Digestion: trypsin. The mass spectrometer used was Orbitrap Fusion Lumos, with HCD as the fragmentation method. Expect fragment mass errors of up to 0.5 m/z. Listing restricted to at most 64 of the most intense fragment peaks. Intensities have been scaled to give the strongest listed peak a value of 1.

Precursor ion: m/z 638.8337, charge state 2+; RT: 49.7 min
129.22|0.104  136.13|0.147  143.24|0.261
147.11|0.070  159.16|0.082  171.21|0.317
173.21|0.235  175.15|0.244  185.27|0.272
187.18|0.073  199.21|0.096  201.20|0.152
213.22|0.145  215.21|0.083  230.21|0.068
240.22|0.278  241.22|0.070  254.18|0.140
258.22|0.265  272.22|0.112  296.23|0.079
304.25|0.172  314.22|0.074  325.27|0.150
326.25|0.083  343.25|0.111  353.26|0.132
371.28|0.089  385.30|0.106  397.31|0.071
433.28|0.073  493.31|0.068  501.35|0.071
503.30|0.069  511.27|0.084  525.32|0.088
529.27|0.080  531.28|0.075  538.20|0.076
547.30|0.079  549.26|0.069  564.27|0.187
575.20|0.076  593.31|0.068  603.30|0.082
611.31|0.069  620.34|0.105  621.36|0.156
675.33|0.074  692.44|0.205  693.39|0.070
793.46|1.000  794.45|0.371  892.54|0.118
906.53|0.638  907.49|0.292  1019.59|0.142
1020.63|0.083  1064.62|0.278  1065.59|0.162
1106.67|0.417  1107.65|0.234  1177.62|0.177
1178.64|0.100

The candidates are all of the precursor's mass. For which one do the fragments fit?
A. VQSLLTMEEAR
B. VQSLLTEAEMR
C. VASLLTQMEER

C

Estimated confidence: 0.99
Labelled peaks: 175.15 is y1, 304.25 is y2, 433.28 is y3, 564.27 is y4, 692.44 is y5, 793.46 is y6, 397.31 is y6(2+), 906.53 is y7, 1019.59 is y8, 1106.67 is y9, 1177.62 is y10, 171.21 is b2, 258.22 is b3, 371.28 is b4, 547.30 is y4-NH3, 675.33 is y5-NH3, 501.35 is y8-H2O(2+), 240.22 is b3-H2O, 353.26 is b4-H2O, 143.24 is a2, 230.21 is a3, 343.25 is a4, 693.39 is y5 13C, 794.45 is y6 13C, 907.49 is y7 13C, 1020.63 is y8 13C, 1107.65 is y9 13C, 1178.64 is y10 13C